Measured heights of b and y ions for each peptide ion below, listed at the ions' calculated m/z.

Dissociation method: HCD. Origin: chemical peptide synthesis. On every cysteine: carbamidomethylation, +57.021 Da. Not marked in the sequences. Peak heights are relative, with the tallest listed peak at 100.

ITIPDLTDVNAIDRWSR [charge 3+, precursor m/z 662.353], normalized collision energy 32
- 175.119 : 3 y1
- 215.139 : 13 b2
- 302.669 : 2 y4^2
- 448.230 : 2 y3
- 558.799 : 14 y9^2
- 604.331 : 6 y4
- 616.313 : 4 y10^2
- 666.836 : 9 y11^2
- 723.378 : 24 y12^2
- 780.892 : 14 y13^2
- 829.418 : 100 y14^2
- 885.960 : 11 y15^2
- 936.484 : 6 y16^2

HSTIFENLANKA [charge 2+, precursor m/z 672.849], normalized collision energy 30
- 218.150 : 48 y2
- 225.098 : 100 b2
- 326.146 : 12 b3
- 332.193 : 43 y3
- 358.174 : 6 b6^2
- 403.230 : 19 y4
- 415.196 : 12 b7^2
- 439.230 : 22 b4
- 471.738 : 10 b8^2
- 507.256 : 10 b9^2
- 516.314 : 9 y5
- 586.298 : 22 b5
- 628.325 : 6 b11^2
- 630.357 : 14 y6
- 715.341 : 21 b6
- 759.400 : 9 y7
- 829.384 : 38 b7
- 906.468 : 27 y8
- 942.468 : 27 b8
- 1013.505 : 40 b9
- 1019.552 : 14 y9
- 1120.600 : 32 y10
- 1127.548 : 26 b10
- 1207.632 : 32 y11

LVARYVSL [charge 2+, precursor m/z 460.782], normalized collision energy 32
- 132.102 : 20 y1
- 213.160 : 10 b2
- 219.134 : 24 y2
- 302.184 : 1 b5^2
- 440.298 : 8 b4
- 603.361 : 13 b5
- 637.367 : 4 y5
- 702.430 : 18 b6
- 708.404 : 100 y6
- 789.462 : 15 b7
- 807.472 : 31 y7

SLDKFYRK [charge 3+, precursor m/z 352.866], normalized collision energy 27
- 147.113 : 7 y1
- 201.123 : 11 b2
- 303.214 : 4 y2
- 307.176 : 6 y4^2
- 316.150 : 2 b3
- 371.224 : 45 y5^2
- 428.737 : 100 y6^2
- 455.743 : 2 b7^2
- 466.277 : 28 y3
- 485.279 : 44 y7^2
- 613.346 : 79 y4
- 741.441 : 7 y5
- 856.468 : 5 y6

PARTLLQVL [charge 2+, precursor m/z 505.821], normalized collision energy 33
- 132.102 : 13 y1
- 231.170 : 17 y2
- 270.169 : 5 b5^2
- 325.198 : 5 b3
- 326.711 : 12 b6^2
- 390.740 : 48 b7^2
- 426.246 : 2 b4
- 440.274 : 3 b8^2
- 539.330 : 19 b5
- 652.414 : 59 b6
- 780.473 : 100 b7
- 842.546 : 1 y7
- 879.541 : 12 b8
- 913.583 : 2 y8

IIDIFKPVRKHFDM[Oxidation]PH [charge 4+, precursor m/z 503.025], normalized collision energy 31
- 156.077 : 24 y1
- 227.175 : 13 b2
- 253.130 : 17 y2
- 342.202 : 13 b3
- 400.165 : 8 y3
- 427.217 : 3 y10^3
- 469.915 : 4 y11^3
- 515.192 : 2 y4
- 518.938 : 10 y12^3
- 556.633 : 17 y13^3
- 594.975 : 100 y14^3
- 632.670 : 58 y15^3
- 640.322 : 60 y10^2
- 662.260 : 3 y5
- 704.369 : 15 y11^2
- 777.904 : 21 y12^2
- 799.319 : 2 y6
- 834.446 : 2 y13^2
- 891.959 : 4 y14^2

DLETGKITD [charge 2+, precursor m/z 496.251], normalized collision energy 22
- 134.045 : 19 y1
- 229.118 : 90 b2
- 235.092 : 25 y2
- 348.177 : 4 y3
- 358.161 : 34 b3
- 382.195 : 11 y7^2
- 429.732 : 12 b8^2
- 438.737 : 4 y8^2
- 459.209 : 12 b4
- 476.271 : 3 y4
- 516.230 : 1 b5
- 533.293 : 36 y5
- 634.341 : 93 y6
- 644.325 : 5 b6
- 757.409 : 21 b7
- 763.383 : 100 y7
- 858.457 : 13 b8

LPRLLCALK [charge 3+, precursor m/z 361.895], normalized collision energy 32
- 147.113 : 98 y1
- 184.126 : 2 b3^2
- 240.668 : 5 b4^2
- 246.136 : 2 y4^2
- 260.197 : 33 y2
- 331.234 : 14 y3
- 367.245 : 22 b3
- 437.271 : 7 y7^2
- 480.329 : 40 b4
- 485.797 : 100 y8^2
- 491.265 : 18 y4
- 593.413 : 5 b5
- 604.349 : 4 y5
- 717.433 : 6 y6
- 753.444 : 2 b6
- 824.481 : 35 b7